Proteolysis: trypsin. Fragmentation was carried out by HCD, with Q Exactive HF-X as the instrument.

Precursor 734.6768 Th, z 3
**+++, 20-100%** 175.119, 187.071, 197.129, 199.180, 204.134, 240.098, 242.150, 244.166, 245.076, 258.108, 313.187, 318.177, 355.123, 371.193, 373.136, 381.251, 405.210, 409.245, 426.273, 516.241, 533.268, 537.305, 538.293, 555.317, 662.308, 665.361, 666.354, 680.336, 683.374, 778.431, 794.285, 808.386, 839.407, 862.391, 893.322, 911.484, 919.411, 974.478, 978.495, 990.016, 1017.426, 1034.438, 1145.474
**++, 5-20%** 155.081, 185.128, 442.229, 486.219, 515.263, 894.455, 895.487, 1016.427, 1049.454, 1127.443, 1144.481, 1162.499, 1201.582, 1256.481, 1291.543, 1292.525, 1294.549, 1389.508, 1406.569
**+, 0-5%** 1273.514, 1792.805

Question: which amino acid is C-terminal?
The residue is lysine (K).

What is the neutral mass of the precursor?
Neutral mass: 2201.009 Da; formula: (m/z − 1.00728) × 3.

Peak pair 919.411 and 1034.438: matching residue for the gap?
Measured gap 115.027 versus residue mass 115.027: a match to aspartate (D).

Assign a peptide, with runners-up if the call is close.
QLALEQLDEQDGEAEQSNGK
Match probability: 0.99

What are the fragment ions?
185.128  internal LA
187.071  internal GE
204.134  y2
240.098  internal EQ-H2O
242.150  b2
245.076  internal DE
258.108  internal EQ
313.187  b3
318.177  y3
355.123  internal DEQ-H2O
371.193  internal LEQ
373.136  internal DEQ
405.210  y4
409.245  b4-NH3
426.273  b4
442.229  internal ALEQ
486.219  internal EQLD
515.263  y5-H2O
516.241  y5-NH3
533.268  y5
537.305  b5-H2O
538.293  b5-NH3
555.317  b5
662.308  y6
665.361  b6-H2O
683.374  b6
862.391  y8
894.455  b8-NH3
911.484  b8
919.411  y9
1016.427  y10-H2O
1017.426  y10-H2O+i
1034.438  y10
1144.481  y11-H2O
1145.474  y11-NH3
1162.499  y11
1291.543  y12
1406.569  y13

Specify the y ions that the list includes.
y2, y3, y4, y5, y6, y8, y9, y10, y11, y12 and y13.

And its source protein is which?
Ubiquitin carboxyl-terminal hydrolase 48 (Usp48, Q3V0C5), residues 602 to 621.